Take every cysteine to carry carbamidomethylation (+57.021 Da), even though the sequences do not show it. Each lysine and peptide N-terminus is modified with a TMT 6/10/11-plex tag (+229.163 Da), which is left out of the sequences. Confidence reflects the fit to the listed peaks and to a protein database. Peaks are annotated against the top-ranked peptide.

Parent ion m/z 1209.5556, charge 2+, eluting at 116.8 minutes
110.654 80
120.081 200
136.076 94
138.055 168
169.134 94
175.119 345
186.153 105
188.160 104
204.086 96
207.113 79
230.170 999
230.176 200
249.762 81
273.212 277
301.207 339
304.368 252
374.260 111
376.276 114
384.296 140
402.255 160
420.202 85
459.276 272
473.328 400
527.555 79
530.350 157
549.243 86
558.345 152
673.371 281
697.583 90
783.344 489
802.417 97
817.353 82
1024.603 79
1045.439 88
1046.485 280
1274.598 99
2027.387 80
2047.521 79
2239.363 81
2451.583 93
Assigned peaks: 175.119: y1, 420.202: y3, 549.243: y4, 783.344: y6, 1045.439: y8, 301.207: b1, 402.255: b2, 459.276: b3, 558.345: b4, 673.371: b5, 802.417: b6, 1046.485: b8, 1274.598: b10, 273.212: a1, 374.260: a2, 530.350: a4, 120.081: F immonium, 230.170: intact tag
ID: ATGVDEEDVEVFDSFENMR (confidence 0.99)
Molecular formula: C100[13C]4H157N24[15N]O39S
Error: +2.9 ppm
Explained intensity: 63%
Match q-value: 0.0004
From protein: FAST kinase domain-containing protein 5, mitochondrial (FASTKD5, Q7L8L6)
Position in protein: 98-116
Neutral mass: 2417.097 Da
Residues whose order the peaks leave open: E7-D8, V9-E10, F12-D13, S14-F15, N17-M18

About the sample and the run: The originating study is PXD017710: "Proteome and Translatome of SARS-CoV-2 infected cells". Sample source (organism): Homo sapiens. Recorded for this sample: run type: fraction series; material: cells; fraction: 1. Proteins were cut into peptides with trypsin. Precursors were fragmented using HCD; instrument: Q Exactive HF.